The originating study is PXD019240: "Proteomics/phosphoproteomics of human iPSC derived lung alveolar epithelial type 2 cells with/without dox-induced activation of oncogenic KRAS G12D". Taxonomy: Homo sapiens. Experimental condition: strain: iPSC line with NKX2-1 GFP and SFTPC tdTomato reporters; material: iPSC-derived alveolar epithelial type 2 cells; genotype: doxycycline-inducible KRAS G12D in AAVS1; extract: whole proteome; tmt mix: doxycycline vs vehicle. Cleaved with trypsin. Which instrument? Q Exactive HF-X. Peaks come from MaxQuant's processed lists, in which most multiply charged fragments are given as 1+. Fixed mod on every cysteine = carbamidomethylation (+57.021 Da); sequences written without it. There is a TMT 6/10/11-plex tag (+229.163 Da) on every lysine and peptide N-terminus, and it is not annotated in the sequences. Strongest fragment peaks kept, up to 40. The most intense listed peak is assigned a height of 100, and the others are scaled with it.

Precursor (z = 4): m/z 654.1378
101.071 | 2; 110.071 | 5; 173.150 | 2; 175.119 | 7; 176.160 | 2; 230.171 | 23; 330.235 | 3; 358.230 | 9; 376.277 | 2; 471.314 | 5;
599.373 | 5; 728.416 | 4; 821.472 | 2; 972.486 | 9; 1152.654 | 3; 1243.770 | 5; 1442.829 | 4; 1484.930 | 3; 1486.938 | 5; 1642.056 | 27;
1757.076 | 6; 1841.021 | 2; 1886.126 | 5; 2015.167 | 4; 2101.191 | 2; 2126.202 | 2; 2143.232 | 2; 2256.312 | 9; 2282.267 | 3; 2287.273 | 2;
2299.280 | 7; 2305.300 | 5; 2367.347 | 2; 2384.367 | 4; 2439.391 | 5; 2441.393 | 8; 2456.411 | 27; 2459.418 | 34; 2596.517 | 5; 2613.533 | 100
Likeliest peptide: QLQEEDLKAQAQLQKR
Probability correct: 99%
Error: +0.1 ppm
Cleavages seen: 10 of 15
From protein: Coiled-coil domain-containing protein 50 (CCDC50, Q8IVM0)
Precursor neutral mass: 2612.522 Da
Residues the ladder does not order: L7-K8, A9-Q10, A11-Q12, L13-K15
Interpreted peaks:
immonium Q	101.071
y1	175.119
tag ion	230.171
a1	330.235
b1	358.230
b2	471.314
b3	599.373
b4	728.416
b10++	821.472
b6	972.486
b8	1442.829
y10	1642.056
y11	1757.076
b12	1841.021
y12	1886.126
y13	2015.167
y14-NH3	2126.202
y14	2143.232
y15	2256.312
parent	2613.533